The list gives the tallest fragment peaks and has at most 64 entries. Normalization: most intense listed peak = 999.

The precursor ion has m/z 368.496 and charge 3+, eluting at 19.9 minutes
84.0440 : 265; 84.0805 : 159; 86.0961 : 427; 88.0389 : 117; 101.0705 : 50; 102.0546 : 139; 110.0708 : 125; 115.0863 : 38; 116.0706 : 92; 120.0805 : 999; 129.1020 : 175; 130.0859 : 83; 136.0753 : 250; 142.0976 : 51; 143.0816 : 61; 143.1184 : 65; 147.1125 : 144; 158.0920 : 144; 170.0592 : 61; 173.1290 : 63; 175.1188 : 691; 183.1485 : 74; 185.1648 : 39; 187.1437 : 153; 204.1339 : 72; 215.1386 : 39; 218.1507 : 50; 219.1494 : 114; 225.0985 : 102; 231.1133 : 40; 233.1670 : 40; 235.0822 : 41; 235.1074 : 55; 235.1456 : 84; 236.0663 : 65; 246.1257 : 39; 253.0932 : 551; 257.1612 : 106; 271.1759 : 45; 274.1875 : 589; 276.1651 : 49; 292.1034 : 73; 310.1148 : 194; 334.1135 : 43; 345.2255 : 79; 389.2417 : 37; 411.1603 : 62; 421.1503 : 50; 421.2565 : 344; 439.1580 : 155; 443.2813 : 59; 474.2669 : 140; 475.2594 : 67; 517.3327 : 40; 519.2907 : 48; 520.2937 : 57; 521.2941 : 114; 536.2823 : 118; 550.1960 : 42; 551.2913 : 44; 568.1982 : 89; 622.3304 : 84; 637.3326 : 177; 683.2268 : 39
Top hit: DHGEEDFVR [99%]
Modified residues: none; Intensity explained: 57%; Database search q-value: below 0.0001; Neutral mass: 1102.466 Da; Order not shown by the fragments: D1-H2
Explained peaks:
84.0440 : 265 (imm E-H2O); 84.0805 : 159 (none); 86.0961 : 427 (none); 88.0389 : 117 (a1+); 101.0705 : 50 (none); 102.0546 : 139 (imm E); 110.0708 : 125 (imm H); 115.0863 : 38 (none); 116.0706 : 92 (none); 120.0805 : 999 (imm F); 129.1020 : 175 (none); 130.0859 : 83 (none); 136.0753 : 250 (none); 142.0976 : 51 (none); 143.0816 : 61 (none); 143.1184 : 65 (none); 147.1125 : 144 (none); 158.0920 : 144 (y1-NH3+); 170.0592 : 61 (none); 173.1290 : 63 (none); 175.1188 : 691 (y1+); 183.1485 : 74 (none); 185.1648 : 39 (none); 187.1437 : 153 (none); 204.1339 : 72 (none); 215.1386 : 39 (none); 218.1507 : 50 (none); 219.1494 : 114 (none); 225.0985 : 102 (a2+); 231.1133 : 40 (none); 233.1670 : 40 (none); 235.0822 : 41 (b2-H2O+); 235.1074 : 55 (none); 235.1456 : 84 (none); 236.0663 : 65 (none); 246.1257 : 39 (none); 253.0932 : 551 (b2+); 257.1612 : 106 (y2-NH3+); 271.1759 : 45 (none); 274.1875 : 589 (y2+); 276.1651 : 49 (none); 292.1034 : 73 (b3-H2O+); 310.1148 : 194 (b3+); 334.1135 : 43 (none); 345.2255 : 79 (none); 389.2417 : 37 (none); 411.1603 : 62 (a4+); 421.1503 : 50 (b4-H2O+); 421.2565 : 344 (y3+); 439.1580 : 155 (b4+); 443.2813 : 59 (none); 474.2669 : 140 (none); 475.2594 : 67 (none); 517.3327 : 40 (none); 519.2907 : 48 (none); 520.2937 : 57 (none); 521.2941 : 114 (none); 536.2823 : 118 (y4+); 550.1960 : 42 (none); 551.2913 : 44 (none); 568.1982 : 89 (b5+); 622.3304 : 84 (none); 637.3326 : 177 (none); 683.2268 : 39 (b6+)

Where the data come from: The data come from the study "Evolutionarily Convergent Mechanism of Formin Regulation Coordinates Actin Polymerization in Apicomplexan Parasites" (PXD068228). Sample organism: Toxoplasma gondii ME49. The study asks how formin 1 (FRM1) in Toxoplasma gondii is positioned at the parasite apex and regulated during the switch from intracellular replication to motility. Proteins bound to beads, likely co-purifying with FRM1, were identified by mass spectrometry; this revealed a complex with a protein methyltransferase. Conditions of this sample: strain: ME49; extract: in-gel tryptic digest. The proteins had been digested by trypsin. Tandem mass spectra were obtained on Orbitrap Eclipse.